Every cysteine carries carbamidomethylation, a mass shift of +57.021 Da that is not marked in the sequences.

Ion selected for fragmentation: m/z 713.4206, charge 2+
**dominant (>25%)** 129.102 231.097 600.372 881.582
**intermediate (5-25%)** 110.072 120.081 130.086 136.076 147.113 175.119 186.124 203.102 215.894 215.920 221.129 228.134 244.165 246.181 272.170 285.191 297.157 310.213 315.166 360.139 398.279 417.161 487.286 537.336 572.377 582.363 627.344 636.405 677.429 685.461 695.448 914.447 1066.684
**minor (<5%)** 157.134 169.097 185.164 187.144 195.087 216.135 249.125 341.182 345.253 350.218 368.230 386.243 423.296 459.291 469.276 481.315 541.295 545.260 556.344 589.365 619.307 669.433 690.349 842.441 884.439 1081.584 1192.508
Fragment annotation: 147.113 [y1 +K], 246.181 [y2 +V], 345.253 [y3 +V], 459.291 [y4 +N], 572.377 [y5 +L], 881.582 [y8 +PLV], 231.097 [b2 +TE], 360.139 [b3 +E], 417.161 [b4 +G], 545.260 [b5 +K], 1081.584 [b10], 541.295 [b10²⁺], 129.102 [y1-H2O], 130.086 [y1-NH3], 589.365 [y11-H2O²⁺], 203.102 [a2], 297.157 [int EGK-H2O], 310.213 [int PLV], 315.166 [int EGK], 423.296 [int PLVL], 537.336 [int PLVLN], 636.405 [int PLVLNV]
Putative peptide: TEEGKPLVLNVVK (prob. 98%)
PTMs: none
Molecular formula: C64H112N16O20
Monoisotopic mass: 1424.8239 Da
Precursor error: +1.9 ppm
Bond coverage: 9 of 12
From protein: Aspartate aminotransferase (LOC100824909, I1HRT4)
Position in protein: 100-112
Organism: Brachypodium distachyon

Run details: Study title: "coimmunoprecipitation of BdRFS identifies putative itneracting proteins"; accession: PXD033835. The analysed material came from Brachypodium distachyon. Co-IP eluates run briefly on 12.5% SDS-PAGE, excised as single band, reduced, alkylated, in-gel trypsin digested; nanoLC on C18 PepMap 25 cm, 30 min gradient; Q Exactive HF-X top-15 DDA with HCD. The sample: material: leaf; health: healthy; extract: co-immunoprecipitation eluate, in-gel trypsin digest. Digestion enzyme: trypsin. Fragment peaks have been charge-reduced to 1+ wherever their charge could be determined.